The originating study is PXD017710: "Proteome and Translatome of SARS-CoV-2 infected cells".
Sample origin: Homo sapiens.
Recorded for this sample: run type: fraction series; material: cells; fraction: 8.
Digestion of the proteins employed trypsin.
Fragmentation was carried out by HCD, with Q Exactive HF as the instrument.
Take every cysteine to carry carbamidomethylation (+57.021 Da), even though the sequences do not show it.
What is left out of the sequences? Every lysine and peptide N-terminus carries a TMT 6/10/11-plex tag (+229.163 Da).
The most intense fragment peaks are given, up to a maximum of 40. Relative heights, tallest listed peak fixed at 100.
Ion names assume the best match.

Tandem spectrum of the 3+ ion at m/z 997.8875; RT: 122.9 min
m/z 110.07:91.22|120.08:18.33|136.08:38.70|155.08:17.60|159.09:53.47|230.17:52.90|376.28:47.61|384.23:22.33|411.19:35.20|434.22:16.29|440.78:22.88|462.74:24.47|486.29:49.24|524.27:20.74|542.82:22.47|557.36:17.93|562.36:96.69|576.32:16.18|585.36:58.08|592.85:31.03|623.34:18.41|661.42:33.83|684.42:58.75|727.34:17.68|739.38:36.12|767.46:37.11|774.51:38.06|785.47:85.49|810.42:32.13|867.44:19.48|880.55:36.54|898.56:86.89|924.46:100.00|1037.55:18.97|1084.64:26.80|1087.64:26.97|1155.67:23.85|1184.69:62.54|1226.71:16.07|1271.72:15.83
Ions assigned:
- 376.28: y1 +K
- 562.36: y2 +W
- 661.42: y3 +V
- 774.51: y4 +L
- 1087.64: y7 +PTD
- 1184.69: y8 +P
- 592.85: y8^2
- 1271.72: y9 +S
- 486.29: b3 +AGQ
- 585.36: b4 +V
- 684.42: b5 +V
- 785.47: b6 +T
- 898.56: b7 +I
- 1084.64: b8 +W
- 1155.67: b9 +A
- 1226.71: b10 +A
- 767.46: b6-H2O
- 880.55: b7-H2O
- 557.36: a4
- 411.19: internal PPTD
- 524.27: internal PPTDL
- 623.34: internal PPTDLV
- 110.07: H immonium
- 159.09: W immonium
- 230.17: cleaved tag
Sequence: AGQVVTIWAAGAGATHSPPTDLVWK (prob. 99%)
PTMs: only the fixed ones | Calculated monoisotopic mass: 2990.6384 Da | Explained intensity: 73% | Backbone bonds with an ion: 15 of 24 | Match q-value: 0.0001 | From protein: Prelamin-A/C (LMNA, P02545) | Location: 491-515 | Residues the ladder does not order: A1-Q3, G11-H16, P19-D21